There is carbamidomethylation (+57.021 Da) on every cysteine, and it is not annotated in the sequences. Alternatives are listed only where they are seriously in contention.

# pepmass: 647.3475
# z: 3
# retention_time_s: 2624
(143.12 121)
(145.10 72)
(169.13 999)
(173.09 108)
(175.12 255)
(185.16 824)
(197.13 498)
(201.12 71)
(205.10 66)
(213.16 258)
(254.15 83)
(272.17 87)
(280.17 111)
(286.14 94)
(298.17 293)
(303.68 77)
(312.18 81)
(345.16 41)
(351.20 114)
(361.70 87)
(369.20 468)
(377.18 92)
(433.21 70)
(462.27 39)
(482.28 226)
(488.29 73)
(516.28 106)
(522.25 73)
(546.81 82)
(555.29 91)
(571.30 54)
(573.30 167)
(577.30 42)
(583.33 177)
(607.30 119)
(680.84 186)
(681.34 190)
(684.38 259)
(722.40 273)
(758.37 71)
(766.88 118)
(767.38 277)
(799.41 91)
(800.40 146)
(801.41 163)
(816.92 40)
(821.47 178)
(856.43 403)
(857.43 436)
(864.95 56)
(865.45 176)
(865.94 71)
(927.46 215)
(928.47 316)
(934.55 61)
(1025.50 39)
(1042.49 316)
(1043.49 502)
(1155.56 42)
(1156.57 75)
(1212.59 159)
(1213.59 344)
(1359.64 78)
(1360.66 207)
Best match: IVPVTAFGIDAGDTTLGHR
Chance of being right: 99%
Molecular formula: C86H138N24O27
Precursor error: +2.2 ppm
Intensity explained: 44%
Backbone bonds with an ion: 13 of 18
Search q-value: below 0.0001
Order not shown by the fragments: I1-V2, P3-F7
Fragment assignments:
175.12 y1
312.18 y2
369.20 y3
482.28 y4
583.33 y5
684.38 y6
799.41 y7
856.43 y8
927.46 y9
1042.49 y10
1155.56 y11
1212.59 y12
213.16 b2
185.16 a2
280.17 int(PVT-H2O)
286.14 int(GID)
298.17 int(PVT)
377.18 int(TAFG)
433.21 int(FGID)
516.28 int(PVTAF)
573.30 int(PVTAFG)
857.43 y8 iso1

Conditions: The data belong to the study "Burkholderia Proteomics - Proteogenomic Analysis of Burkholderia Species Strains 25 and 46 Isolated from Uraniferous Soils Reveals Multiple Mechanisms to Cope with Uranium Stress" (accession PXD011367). Material from Burkholderia sp. H5.7(2011) was analysed. Sample conditions: strain: SRS-46; genome: SAMN08567954; material: cells; treatment: uranyl nitrate; dose: 1000 µM uranium; time: 1 day; medium: 4 M medium with 0.04% yeast extract. Proteins were cut into peptides with trypsin. The mass spectrometer was Q Exactive.